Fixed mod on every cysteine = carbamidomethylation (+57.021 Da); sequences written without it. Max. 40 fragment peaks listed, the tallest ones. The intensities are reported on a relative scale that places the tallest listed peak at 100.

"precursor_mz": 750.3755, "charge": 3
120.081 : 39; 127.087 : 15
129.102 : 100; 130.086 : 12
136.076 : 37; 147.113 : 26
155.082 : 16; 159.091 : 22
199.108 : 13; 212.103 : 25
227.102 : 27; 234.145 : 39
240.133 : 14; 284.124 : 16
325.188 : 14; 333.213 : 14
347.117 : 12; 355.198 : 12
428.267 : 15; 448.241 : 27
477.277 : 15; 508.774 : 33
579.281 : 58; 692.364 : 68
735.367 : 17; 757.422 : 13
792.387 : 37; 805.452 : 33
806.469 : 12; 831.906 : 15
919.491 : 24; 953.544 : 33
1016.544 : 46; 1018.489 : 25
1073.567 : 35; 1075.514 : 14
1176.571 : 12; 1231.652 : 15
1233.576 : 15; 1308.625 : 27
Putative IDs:
1. KIWCFGPEGTGPNLMIDVSK: very strong, 98%
Modifications: only the fixed ones; Chemical formula: C101H157N25O29S2; Calculated mass: 2248.1020 Da; Bond coverage: 14 of 19; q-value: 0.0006; Residues the ladder does not order: K1-W3, C4-F5, P7-E8, M15-I16
Annotation: 120.081 (F immonium), 127.087 (internal GP-CO), 129.102 (y1-H2O), 130.086 (y1-NH3), 147.113 (y1), 155.082 (internal GP), 159.091 (W immonium), 199.108 (internal PE-CO), 212.103 (internal PN), 227.102 (internal PE), 234.145 (y2), 284.124 (internal GPE), 325.188 (internal PNL), 333.213 (y3), 347.117 (internal WC), 428.267 (b3), 448.241 (y4), 508.774 (y9^2), 692.364 (y6), 735.367 (b5), 792.387 (b6), 805.452 (y7), 919.491 (y8), 1016.544 (y9), 1018.489 (b8), 1073.567 (y10), 1075.514 (b9), 1231.652 (y12), 1233.576 (b11)

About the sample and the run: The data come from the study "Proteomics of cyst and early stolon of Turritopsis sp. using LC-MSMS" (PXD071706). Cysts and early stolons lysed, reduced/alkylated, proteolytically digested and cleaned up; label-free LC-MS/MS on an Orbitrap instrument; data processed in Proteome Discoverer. Conditions of this sample: organism: Turritopsis sp; material: early stolon; treatment: mechanical injury. Proteins were digested with trypsin. The peptide ions were fragmented by HCD; the mass spectrometer was LTQ Orbitrap.